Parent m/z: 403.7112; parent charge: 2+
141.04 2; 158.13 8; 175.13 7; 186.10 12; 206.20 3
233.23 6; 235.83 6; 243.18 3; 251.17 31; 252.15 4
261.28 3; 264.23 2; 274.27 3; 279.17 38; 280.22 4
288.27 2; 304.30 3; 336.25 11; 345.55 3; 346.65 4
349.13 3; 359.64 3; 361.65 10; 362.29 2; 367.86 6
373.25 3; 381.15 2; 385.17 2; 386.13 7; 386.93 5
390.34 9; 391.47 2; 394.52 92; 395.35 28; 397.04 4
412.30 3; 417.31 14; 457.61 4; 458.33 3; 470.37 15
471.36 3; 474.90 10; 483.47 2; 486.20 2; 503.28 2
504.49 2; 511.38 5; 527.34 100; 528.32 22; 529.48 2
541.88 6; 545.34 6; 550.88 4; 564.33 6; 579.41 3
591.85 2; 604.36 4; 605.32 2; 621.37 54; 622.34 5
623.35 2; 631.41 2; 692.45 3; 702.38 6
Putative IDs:
1) NAGFLER (confidence 99%)
Molecular formula: C35H55N11O11
Mass error: -0.5 ppm
Explained intensity: 34%
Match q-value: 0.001
Ion assignments:
prec-H2O(2+)	394.52
y5	621.37
y3	417.31
b2	186.10
b4	390.34
y1	175.13
y4	564.33
y5 isotope	622.34
y2	304.30
b3	243.18
b4-NH3	373.25
y6	692.45
b4 isotope	391.47
b5	503.28

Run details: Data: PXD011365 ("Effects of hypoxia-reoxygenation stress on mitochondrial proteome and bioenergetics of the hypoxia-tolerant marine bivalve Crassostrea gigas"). The sample originates from Magallana gigas. Digestion protease: trypsin. Fragments were measured at unit resolution, so match them within 0.5 m/z.